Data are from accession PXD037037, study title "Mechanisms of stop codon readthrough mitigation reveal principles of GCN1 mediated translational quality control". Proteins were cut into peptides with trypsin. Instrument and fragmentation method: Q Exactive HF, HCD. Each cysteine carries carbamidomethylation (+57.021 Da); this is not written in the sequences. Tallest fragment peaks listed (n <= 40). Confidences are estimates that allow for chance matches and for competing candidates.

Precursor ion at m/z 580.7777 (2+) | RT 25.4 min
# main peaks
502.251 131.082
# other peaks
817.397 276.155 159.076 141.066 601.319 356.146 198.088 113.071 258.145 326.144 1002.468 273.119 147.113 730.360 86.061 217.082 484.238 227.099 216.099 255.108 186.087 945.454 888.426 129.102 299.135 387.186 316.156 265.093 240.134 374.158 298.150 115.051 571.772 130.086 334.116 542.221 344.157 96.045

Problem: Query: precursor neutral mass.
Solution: Take the m/z, subtract 1.00728, multiply what remains by 2, and you get 1159.541 Da.

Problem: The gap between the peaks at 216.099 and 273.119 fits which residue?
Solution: Gap 57.020: glycine (G), residue mass 57.021.

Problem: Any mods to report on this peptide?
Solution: Modifications to report: none.

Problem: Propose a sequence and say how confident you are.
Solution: GTGGASEVPEEK
ID confidence: 99%

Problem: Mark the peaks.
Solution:
y4+	502.251
a2+	131.082
y7+	817.397
y2+	276.155
b2+	159.076
b2-H2O+	141.066
y5+	601.319
int(PEE)	356.146
b3-H2O+	198.088
y2-H2O+	258.145
b5-H2O+	326.144
y10+	1002.468
b4+	273.119
y1+	147.113
y6+	730.360
int(SE)	217.082
y4-H2O+	484.238
b3+	216.099
b4-H2O+	255.108
int(GGA)	186.087
y9+	945.454
y8+	888.426
y1-H2O+	129.102
y3-H2O+	387.186
int(GG)	115.051
precursor-H2O++	571.772
y1-NH3+	130.086
b7-H2O+	542.221
b5+	344.157

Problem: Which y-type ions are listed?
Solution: y1, y2, y4, y5, y6, y7, y8, y9 and y10.

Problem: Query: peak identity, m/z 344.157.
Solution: The ion observed at m/z 344.157 is b5+. It represents the first 5 residues (GTGGA), charge 1+.

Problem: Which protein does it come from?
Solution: Calponin-like protein OV9M (clik-1, Q23050, Caenorhabditis elegans), residues 182 to 193.

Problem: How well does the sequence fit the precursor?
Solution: Calculated m/z: 580.7751; error: +4.4 ppm.